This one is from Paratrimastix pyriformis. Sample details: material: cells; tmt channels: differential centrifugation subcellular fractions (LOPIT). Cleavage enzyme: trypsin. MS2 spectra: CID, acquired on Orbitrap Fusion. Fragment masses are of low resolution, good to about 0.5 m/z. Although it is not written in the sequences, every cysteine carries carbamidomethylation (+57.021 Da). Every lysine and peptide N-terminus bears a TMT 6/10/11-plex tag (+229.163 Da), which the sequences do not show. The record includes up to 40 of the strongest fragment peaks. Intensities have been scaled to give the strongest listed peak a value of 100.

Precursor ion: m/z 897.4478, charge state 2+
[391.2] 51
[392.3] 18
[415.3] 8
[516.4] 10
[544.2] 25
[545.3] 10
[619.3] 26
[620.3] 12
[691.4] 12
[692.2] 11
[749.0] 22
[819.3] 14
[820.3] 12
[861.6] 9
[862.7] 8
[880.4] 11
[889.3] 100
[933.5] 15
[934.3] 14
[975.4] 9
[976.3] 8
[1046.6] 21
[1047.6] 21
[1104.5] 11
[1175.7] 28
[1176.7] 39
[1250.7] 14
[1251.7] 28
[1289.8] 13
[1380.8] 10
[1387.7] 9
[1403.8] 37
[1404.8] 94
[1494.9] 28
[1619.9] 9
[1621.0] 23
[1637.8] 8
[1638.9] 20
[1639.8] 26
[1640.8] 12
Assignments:
m/z 391.2: y3
m/z 392.3: y3 M+1
m/z 415.3: b2
m/z 516.4: a3
m/z 544.2: b3
m/z 545.3: b3 M+1
m/z 619.3: y5
m/z 620.3: y5 M+1
m/z 691.4: b4
m/z 819.3: b5
m/z 861.6: y7
m/z 889.3: precursor-NH3 2+
m/z 933.5: b6
m/z 975.4: y8
m/z 1046.6: b7
m/z 1175.7: b8
m/z 1250.7: y10
m/z 1403.8: b10
m/z 1619.9: b12
Suggested sequence: ANEFQNIELN[Deamidated]SER
Reliability: 98%
Also possible: n/a
Modifications: deamidation on N10
Formula: C73[13C]4H121N20[15N]O28
Theoretical neutral mass: 1792.8794 Da
Mass error: +0.9 ppm
Backbone bonds with an ion: 9 of 12